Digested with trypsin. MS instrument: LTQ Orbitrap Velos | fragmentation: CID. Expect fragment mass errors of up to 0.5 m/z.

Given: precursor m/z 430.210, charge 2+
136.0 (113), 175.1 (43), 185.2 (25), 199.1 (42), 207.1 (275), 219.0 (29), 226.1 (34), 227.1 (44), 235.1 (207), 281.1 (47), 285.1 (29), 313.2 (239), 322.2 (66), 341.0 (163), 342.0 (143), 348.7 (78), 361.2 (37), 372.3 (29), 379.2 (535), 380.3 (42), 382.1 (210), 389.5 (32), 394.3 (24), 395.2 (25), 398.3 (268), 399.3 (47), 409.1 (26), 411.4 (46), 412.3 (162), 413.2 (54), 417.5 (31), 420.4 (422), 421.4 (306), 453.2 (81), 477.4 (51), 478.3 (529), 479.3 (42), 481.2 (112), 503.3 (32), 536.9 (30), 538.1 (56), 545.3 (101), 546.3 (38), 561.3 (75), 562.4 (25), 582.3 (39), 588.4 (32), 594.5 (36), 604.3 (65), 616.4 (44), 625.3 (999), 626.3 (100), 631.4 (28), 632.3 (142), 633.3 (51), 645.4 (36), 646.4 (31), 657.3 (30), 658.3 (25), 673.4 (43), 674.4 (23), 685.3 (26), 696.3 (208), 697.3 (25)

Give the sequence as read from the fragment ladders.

The precursor sits at m/z 430.210 with charge 2+, so the neutral mass is 858.405 Da.

The y ladder begins at 19.018 (water plus a proton) and is read from the C-terminus:
y1 175.1: +156.1 = R
y2 322.2: +147.1 = F
y3 379.2: +57.0 = G
y4 478.3: +99.1 = V
y5 625.3: +147.0 = tentatively F, or M(+15.99)
y6 696.3: +71.0 = A
Step from the final y ion to the whole peptide (MH+): 163.1 = Y

The b series is read from the N-terminus and starts from a proton (1.007):
b? 235.1: +234.1 = residues left unassigned
b? 382.1: +147.0 = tentatively F, or M(+15.99)
b? 481.2: +99.1 = V
b? 685.3: +204.1 = perhaps C + T, or F + G, or G + M(+15.99) (order unknown)
The whole peptide (MH+ - H2O) lies 156.1 above the last b ion, matching R

The steps fix YA{147.0}VGFR, where a mass stands for residues that they leave open.

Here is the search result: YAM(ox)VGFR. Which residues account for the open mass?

147.0 Da is M(ox), whose residues add up to 147.035.
Its calculated mass is 858.406 Da, and the precursor gives 858.405.

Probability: 0.99
Labelled peaks:
m/z 175.1: y1
m/z 207.1: a2
m/z 235.1: b2
m/z 313.2: y5++
m/z 322.2: y2
m/z 379.2: y3
m/z 380.3: y3 iso1
m/z 382.1: b3
m/z 453.2: a4
m/z 478.3: y4
m/z 479.3: y4 iso1
m/z 481.2: b4
m/z 625.3: y5
m/z 626.3: y5 iso1
m/z 657.3: a6
m/z 685.3: b6
m/z 696.3: y6
m/z 697.3: y6 iso1